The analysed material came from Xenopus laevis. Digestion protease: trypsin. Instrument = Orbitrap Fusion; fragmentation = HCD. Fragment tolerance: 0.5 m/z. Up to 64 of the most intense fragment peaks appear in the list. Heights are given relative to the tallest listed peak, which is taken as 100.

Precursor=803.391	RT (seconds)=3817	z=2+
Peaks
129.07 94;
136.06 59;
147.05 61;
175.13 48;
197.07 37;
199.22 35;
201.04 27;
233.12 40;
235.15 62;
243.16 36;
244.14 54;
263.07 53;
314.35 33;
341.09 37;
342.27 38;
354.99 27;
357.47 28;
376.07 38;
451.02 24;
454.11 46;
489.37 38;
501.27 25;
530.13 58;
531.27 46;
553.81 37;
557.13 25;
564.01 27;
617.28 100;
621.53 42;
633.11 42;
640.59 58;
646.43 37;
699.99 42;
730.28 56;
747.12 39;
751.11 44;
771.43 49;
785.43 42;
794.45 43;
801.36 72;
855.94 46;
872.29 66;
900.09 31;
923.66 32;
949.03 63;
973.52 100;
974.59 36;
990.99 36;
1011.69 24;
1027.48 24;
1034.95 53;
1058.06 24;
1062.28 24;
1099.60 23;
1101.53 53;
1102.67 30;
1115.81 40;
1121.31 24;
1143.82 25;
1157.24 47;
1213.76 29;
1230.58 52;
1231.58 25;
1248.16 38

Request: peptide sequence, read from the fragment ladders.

The neutral mass is 1604.767 Da for the 2+ precursor at m/z 803.391.

Beginning at water plus a proton (19.018), read the y ions from the C-terminus:
y1 175.13: +156.11 = R
y ion 530.13: +355.00 = an open gap
y ion 617.28: +87.15 = S
y ion 730.28: +113.00 = L/I
y ion 801.36: +71.08 = A
y ion 872.29: +70.93 = A
y ion 973.52: +101.23 = T
y ion 1101.53: +128.01 = K/Q
y ion 1230.58: +129.05 = E
From the last y ion to the intact peptide (MH+): 375.19 = an open gap

b series (read from the N-terminus; start 1.007, a proton):
b2 263.07: +262.06 = perhaps D + F, or D + M(+15.99), or M + M, or V + Y (order unknown)
b3 376.07: +113.00 = L/I

From these steps alone: [262.06 Da]LE(K/Q)TAALS[355.00 Da]R. Any L could be I.

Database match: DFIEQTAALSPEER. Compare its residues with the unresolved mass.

262.06: DF, 262.095 by calculation
355.00: PEE, 355.138 by calculation
Its calculated mass is 1604.768 Da, and the precursor gives 1604.767.

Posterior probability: 0.99
Fragment assignments: 973.52 y9; 617.28 y5; 801.36 y7; 872.29 y8; 235.15 a2; 530.13 y4; 730.28 y6; 1101.53 y10; 263.07 b2; 1230.58 y11; 175.13 y1; 794.45 prec-H2O 2+; 376.07 b3; 974.59 y9 isotope; 1102.67 y10 isotope; 1231.58 y11 isotope